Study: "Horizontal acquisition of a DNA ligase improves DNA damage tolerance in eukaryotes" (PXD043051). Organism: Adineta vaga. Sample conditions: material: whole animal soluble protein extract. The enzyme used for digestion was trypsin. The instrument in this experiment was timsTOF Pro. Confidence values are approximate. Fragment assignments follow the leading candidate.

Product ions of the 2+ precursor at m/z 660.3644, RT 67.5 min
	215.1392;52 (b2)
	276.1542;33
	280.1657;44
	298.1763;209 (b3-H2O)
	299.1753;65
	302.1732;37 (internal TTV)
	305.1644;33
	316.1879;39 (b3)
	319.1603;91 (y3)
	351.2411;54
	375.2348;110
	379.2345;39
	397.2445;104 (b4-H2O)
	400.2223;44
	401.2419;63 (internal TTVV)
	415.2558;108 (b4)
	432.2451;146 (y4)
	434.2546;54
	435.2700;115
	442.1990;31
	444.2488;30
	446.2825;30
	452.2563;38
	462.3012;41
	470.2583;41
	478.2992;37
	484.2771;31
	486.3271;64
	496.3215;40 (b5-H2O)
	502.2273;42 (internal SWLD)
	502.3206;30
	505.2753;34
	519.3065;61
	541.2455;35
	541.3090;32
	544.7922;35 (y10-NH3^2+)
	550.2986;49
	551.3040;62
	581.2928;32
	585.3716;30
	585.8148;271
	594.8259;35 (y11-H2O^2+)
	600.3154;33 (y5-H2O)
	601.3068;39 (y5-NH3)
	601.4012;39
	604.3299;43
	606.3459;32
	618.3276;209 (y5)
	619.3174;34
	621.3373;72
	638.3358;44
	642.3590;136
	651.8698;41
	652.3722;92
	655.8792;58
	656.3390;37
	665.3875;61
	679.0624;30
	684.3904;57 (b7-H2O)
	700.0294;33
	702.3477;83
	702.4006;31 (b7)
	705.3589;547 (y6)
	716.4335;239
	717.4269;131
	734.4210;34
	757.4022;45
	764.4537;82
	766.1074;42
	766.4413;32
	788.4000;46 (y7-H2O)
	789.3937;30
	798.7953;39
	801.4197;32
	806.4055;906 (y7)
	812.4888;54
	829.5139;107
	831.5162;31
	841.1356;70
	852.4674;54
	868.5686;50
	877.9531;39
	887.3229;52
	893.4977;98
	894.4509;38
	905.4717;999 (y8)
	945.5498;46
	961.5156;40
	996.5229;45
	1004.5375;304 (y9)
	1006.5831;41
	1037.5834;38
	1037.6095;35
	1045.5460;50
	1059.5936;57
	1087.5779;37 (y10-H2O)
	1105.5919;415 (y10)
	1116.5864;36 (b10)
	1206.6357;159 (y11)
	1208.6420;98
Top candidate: ITTVVTSWLDGK (confident)
PTMs: none
Theoretical neutral mass: 1318.7133 Da
Neutral mass: 1318.714 Da
Specificity: one end was not made by the enzyme